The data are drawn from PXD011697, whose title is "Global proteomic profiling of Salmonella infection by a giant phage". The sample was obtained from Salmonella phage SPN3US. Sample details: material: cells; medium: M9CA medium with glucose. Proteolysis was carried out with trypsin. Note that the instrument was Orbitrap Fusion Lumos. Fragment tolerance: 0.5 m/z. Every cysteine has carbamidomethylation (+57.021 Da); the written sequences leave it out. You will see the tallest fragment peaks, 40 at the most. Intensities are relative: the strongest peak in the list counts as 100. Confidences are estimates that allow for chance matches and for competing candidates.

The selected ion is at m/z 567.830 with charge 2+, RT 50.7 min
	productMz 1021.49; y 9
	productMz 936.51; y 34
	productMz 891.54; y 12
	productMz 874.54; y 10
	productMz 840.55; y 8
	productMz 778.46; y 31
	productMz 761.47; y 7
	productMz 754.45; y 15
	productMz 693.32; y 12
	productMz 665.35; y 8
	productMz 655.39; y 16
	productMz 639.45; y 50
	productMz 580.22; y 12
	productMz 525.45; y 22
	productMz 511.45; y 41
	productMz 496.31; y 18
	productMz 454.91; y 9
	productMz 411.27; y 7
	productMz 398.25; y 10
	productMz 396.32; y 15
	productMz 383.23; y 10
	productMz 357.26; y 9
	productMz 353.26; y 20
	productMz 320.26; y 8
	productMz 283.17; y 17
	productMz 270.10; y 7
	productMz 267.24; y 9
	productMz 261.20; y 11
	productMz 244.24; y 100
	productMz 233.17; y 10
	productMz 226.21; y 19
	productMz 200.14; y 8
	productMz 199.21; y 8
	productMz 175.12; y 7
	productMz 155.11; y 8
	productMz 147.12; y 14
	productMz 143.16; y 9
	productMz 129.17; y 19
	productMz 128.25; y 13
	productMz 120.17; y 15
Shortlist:
1. LLT[Dehydrated]ADPNALPK (medium, 75%)
2. LLTAD[Dehydrated]PNALPK (very low, 10%)
The fragments leave the site open.
Species: Salmonella phage
Neutral mass: 1133.645 Da
Identified fragments (top candidate):
244.24 y_2
639.45 y_6
511.45 y_10²⁺
778.46 b_8
353.26 a_4
129.17 y_1-H2O
226.21 y_2-H2O
496.31 b_5
754.45 y_7
147.12 y_1
891.54 b_9
874.54 b_9-NH3
1021.49 y_10
454.91 y_9²⁺
357.26 y_3
199.21 a_2
320.26 y_6²⁺
761.47 b_8-NH3
411.27 y_4-NH3